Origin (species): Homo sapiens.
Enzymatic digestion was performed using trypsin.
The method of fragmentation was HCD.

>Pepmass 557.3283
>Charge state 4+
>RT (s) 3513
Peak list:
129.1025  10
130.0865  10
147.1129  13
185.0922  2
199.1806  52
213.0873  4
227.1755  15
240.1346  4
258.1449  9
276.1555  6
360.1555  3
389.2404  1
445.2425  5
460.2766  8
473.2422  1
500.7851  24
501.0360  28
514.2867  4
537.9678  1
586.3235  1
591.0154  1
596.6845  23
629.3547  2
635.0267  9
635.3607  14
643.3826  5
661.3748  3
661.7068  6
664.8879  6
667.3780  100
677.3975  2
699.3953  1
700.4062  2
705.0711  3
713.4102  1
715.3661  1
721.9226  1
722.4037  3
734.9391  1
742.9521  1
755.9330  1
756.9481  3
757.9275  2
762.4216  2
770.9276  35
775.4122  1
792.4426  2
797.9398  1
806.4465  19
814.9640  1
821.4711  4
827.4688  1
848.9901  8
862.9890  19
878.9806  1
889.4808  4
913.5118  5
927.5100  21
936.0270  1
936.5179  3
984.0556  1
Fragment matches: 129.1025 [y1-H2O] | 130.0865 [y1-NH3] | 147.1129 [y1] | 185.0922 [PD-CO internal] | 199.1806 [a2] | 213.0873 [PD internal] | 227.1755 [b2] | 258.1449 [y2-H2O] | 276.1555 [y2] | 360.1555 [PDF internal] | 389.2404 [y3] | 460.2766 [y4] | 473.2422 [LPDF internal] | 500.7851 [y17 4+] | 501.0360 [y17 4+ isotope] | 586.3235 [b5] | 596.6845 [y15 3+] | 635.0267 [y16 3+] | 635.3607 [y16 3+ isotope] | 643.3826 [y11 2+] | 667.3780 [y17 3+] | 705.0711 [y18 3+] | 715.3661 [PDFLLE internal] | 755.9330 [y13-NH3 2+]
Proposed sequence: LLPDFLLERRLTLADALEK
Probability correct: 0.99
Modifications: none
Molecular formula: C102H172N26O29
Calculated mass: 2225.2784 Da
Precursor mass error: +2.6 ppm
Share of listed intensity explained: 66%
Protein match: Interferon-related developmental regulator 2 (IFRD2, Q12894)
Protein positions: 107-125